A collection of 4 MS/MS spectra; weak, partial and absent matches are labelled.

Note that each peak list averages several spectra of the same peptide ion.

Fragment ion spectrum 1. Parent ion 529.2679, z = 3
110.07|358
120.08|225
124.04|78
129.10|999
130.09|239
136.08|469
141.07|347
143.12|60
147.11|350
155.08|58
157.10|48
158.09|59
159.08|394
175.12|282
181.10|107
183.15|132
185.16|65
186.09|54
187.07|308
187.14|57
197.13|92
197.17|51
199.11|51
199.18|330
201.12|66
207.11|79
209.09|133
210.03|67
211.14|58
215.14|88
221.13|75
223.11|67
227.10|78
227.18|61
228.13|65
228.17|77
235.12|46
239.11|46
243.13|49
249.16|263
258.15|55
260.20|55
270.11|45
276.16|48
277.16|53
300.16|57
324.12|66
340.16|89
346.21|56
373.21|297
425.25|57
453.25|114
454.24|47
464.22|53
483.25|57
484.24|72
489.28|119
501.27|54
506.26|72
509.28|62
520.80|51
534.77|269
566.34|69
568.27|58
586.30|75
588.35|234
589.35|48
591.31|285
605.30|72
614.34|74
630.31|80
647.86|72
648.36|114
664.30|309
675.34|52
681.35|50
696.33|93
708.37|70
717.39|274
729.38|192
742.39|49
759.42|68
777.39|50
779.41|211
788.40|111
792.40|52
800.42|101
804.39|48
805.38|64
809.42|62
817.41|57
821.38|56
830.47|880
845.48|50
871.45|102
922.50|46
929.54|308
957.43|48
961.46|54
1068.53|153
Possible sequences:
1. GEILGGM[+57.0215]AAVEQPEK, firm, 99%
Modifications: carbamidomethylation on M7
Bond coverage: 10 of 14
Marked peaks: 147.11 = y1 +K; 276.16 = y2 +E; 373.21 = y3 +P; 501.27 = y4 +Q; 630.31 = y5 +E; 729.38 = y6 +V; 800.42 = y7 +A; 871.45 = y8 +A; 187.07 = b2 +GE; 300.16 = b3 +I; 129.10 = y1-18; 130.09 = y1-17; 258.15 = y2-18; 483.25 = y4-18; 484.24 = y4-17; 509.28 = b6-18; 159.08 = a2

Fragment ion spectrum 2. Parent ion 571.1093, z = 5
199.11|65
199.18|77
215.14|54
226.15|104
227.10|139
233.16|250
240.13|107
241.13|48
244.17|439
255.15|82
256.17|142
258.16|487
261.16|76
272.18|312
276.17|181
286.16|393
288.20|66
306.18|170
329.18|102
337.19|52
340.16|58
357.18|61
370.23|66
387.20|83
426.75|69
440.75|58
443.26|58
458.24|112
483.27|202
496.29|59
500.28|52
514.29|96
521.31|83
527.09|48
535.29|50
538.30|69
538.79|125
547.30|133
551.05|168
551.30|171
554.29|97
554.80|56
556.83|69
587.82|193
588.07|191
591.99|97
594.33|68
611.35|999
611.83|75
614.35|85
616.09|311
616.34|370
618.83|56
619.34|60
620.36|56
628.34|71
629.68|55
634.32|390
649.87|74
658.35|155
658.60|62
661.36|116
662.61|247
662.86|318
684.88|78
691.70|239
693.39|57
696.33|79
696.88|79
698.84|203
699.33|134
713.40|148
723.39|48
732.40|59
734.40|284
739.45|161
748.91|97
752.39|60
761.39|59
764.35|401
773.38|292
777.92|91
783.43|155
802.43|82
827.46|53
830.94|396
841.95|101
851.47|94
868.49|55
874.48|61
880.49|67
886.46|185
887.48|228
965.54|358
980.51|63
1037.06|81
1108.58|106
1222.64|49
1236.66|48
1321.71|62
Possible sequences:
1. VWIFKGEILGGM[+57.0215]AAVEQPEKPAAQPK, fair, 75%
2. VWIFK[+57.0215]GEILGGMAAVEQPEKPAAQPK, speculative, 10%
3. VWIFKGE[+57.0215]ILGGMAAVEQPEKPAAQPK, speculative, 10%
These differ only in where the modification sits.
Marked peaks for the leading candidate: 244.17 = y2 +PK; 443.26 = y4 +AQ; 514.29 = y5 +A; 611.35 = y6 +P; 306.18 = y6^2+; 739.45 = y7 +K; 370.23 = y7^2+; 868.49 = y8 +E; 965.54 = y9 +P; 483.27 = y9^2+; 547.30 = y10^2+ +Q; 1222.64 = y11 +E; 611.83 = y11^2+; 1321.71 = y12 +V; 661.36 = y12^2+; 696.88 = y13^2+ +A; 732.40 = y14^2+ +A; 286.16 = b2 +VW; 226.15 = y2-18; 594.33 = y6-17; 851.47 = y8-17; 538.30 = y10-18^2+; 538.79 = y10-17^2+; 723.39 = y14-18^2+; 258.16 = a2; 240.13 = int PAA; 357.18 = int VEQ

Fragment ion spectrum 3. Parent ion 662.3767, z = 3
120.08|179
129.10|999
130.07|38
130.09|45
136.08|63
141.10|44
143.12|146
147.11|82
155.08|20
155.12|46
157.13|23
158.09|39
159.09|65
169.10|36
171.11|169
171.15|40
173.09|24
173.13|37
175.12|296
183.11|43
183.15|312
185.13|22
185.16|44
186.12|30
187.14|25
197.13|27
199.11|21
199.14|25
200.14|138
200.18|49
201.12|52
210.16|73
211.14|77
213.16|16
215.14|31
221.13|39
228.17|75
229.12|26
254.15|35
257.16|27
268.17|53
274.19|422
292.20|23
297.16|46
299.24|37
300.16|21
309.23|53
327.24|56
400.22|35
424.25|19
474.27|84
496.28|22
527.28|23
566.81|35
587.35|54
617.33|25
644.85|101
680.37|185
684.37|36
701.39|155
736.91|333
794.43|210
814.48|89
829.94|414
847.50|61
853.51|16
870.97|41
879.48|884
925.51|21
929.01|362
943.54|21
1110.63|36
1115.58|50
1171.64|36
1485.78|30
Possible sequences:
1. KVVADIAGVPAQINIAEVR and a sodium ion in place of a proton (+21.982 Da), position not fixed by the fragments, firm, 99%
Marked peaks: 175.12 = y1 +R; 274.19 = y2 +V; 474.27 = y4 +AE; 587.35 = y5 +I; 701.39 = y6 +N; 814.48 = y7 +I; 1110.63 = y10 +PAQ; 794.43 = y15^2+; 829.94 = y16^2+ +A; 879.48 = y17^2+ +V; 929.01 = y18^2+ +V; 228.17 = b2 +KV; 327.24 = b3 +V; 1171.64 = b12; 158.09 = y1-17; 257.16 = y2-17; 684.37 = y6-17; 925.51 = y8-17; 870.97 = y17-17^2+; 210.16 = b2-18; 211.14 = b2-17; 309.23 = b3-18; 155.12 = b3-18^2+; 200.18 = a2; 299.24 = a3; 141.10 = int PA-28; 143.12 = int VA-28; 157.13 = int IA-28; 169.10 = int PA; 171.11 = int VA; 171.15 = int VV-28; 185.13 = int IA; 197.13 = int VP; 199.14 = int VV; 201.12 = int EV-28; 229.12 = int EV; 254.15 = int GVP; 268.17 = int VPA; 297.16 = int PAQ; 300.16 = int AEV

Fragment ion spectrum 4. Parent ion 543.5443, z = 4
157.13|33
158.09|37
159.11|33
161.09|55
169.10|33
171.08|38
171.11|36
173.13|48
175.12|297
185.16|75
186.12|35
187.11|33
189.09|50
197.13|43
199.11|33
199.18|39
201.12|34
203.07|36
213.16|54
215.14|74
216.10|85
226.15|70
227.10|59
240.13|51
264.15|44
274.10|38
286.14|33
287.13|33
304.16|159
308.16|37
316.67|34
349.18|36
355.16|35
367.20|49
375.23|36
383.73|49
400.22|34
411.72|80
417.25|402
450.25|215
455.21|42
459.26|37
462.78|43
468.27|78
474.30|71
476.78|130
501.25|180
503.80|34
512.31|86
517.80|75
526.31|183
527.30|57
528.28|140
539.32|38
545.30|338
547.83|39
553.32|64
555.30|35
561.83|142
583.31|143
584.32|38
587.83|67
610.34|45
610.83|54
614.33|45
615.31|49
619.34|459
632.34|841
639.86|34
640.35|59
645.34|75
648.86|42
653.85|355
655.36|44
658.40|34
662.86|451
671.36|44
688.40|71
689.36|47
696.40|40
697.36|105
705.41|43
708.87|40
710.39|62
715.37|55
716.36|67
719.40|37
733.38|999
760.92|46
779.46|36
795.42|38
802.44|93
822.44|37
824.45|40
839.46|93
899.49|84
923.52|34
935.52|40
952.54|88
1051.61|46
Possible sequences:
1. KPELDAK[+58.0055]LVADSITSQLER, firm, 99%
Modifications: carboxymethylation on K7
Bond coverage: 8 of 18
Marked peaks: 175.12 = y1 +R; 304.16 = y2 +E; 417.25 = y3 +L; 545.30 = y4 +Q; 632.34 = y5 +S; 316.67 = y5^2+; 733.38 = y6 +T; 367.20 = y6^2+; 226.15 = b2 +KP; 583.31 = b5 +ELD; 158.09 = y1-17; 287.13 = y2-17; 400.22 = y3-17; 527.30 = y4-18; 528.28 = y4-17; 264.15 = y4-18^2+; 614.33 = y5-18; 615.31 = y5-17; 308.16 = y5-17^2+; 715.37 = y6-18; 716.36 = y6-17; 169.10 = b3-18^2+; 822.44 = b7-18; 411.72 = b7-18^2+; 935.52 = b8-18; 517.80 = b9-18^2+; 553.32 = b10-18^2+; 610.83 = b11-18^2+; 161.09 = int TS-28; 171.08 = int TS-18; 171.11 = int VA; 173.13 = int SI-28; 185.16 = int LV-28; 189.09 = int TS; 197.13 = int IT-18; 199.11 = int PE-28; 201.12 = int SI; 203.07 = int DS; 213.16 = int LV; 215.14 = int IT; 216.10 = int SQ; 227.10 = int PE; 274.10 = int ADS; 286.14 = int VAD; 455.21 = int PELD; 584.32 = b5 13C

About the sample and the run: Sampled organism(s): Escherichia coli. The fragmentation method was HCD.